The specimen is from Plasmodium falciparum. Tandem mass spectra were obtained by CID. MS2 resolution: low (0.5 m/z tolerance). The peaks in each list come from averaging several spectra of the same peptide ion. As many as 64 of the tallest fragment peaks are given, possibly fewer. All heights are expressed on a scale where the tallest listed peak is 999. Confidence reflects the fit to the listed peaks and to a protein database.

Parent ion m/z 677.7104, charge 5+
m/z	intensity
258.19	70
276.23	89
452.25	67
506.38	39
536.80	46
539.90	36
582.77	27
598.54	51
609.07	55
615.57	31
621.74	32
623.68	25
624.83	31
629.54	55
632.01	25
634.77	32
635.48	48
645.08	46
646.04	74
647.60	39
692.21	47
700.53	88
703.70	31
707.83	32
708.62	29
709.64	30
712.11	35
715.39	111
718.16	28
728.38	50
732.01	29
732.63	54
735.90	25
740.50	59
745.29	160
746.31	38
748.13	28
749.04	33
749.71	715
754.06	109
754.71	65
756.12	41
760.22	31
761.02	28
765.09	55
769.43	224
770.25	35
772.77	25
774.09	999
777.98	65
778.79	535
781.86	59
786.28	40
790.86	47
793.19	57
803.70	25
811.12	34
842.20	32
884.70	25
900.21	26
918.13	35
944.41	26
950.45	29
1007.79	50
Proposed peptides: {"ES[Phospho]LEEGEKNKSGEEYNKHVEQNNIKDEK": 0.55, "ESLEEGEKNKS[Phospho]GEEYNKHVEQNNIKDEK": 0.35}
The peaks do not settle the modification site.
Species: Plasmodium falciparum
What each peak is (first sequence):
258.19,y2-18
276.23,y2
700.53,b13-98(2+)
715.39,y18-18(3+) or y18-17(3+)
749.71,b13(2+)
765.09,b14-98(2+)